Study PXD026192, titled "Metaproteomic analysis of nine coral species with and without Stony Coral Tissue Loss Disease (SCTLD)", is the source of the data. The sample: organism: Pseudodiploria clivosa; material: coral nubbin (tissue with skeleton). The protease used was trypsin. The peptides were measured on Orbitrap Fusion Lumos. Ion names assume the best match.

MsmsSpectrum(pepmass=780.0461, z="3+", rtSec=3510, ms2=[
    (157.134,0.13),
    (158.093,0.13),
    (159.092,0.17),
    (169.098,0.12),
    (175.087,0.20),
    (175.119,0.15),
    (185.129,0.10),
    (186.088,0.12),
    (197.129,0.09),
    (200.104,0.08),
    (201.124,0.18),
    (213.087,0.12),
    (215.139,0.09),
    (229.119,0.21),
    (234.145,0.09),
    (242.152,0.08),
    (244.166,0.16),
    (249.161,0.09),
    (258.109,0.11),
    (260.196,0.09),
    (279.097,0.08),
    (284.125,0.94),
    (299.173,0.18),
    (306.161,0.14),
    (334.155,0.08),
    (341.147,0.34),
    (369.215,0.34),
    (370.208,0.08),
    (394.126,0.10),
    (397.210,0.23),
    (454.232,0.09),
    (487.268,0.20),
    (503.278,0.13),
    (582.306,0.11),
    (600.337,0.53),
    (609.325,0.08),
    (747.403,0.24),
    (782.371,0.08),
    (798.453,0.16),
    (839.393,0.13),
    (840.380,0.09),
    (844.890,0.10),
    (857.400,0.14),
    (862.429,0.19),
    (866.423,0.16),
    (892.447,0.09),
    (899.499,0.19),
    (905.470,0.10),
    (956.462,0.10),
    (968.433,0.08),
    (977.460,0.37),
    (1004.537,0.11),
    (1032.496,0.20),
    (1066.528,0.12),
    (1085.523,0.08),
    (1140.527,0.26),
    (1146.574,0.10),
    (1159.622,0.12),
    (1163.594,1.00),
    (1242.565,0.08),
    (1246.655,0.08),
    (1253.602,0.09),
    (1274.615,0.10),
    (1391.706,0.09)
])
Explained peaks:
- 600.34: y5
- 977.46: y8
- 341.15: int(PDQ)
- 1140.53: y9
- 747.40: y6
- 862.43: y7
- 299.17: b3
- 857.40: b8
- 839.39: b8-H2O
- 158.09: a2
- 503.28: y4
- 186.09: b2
- 394.13: int(YN(+0.98)D)
- 956.46: b9
- 260.20: y2
- 454.23: int(PDQI)
- 1253.60: y10
- 840.38: b8-NH3
- 370.21: b4
- 1085.52: b10
Best hit: NALAQETEVELYN(+0.98)DFPDQIK [0.99]
PTMs: deamidation on N13; Error: +6.5 ppm; Explained intensity: 32%; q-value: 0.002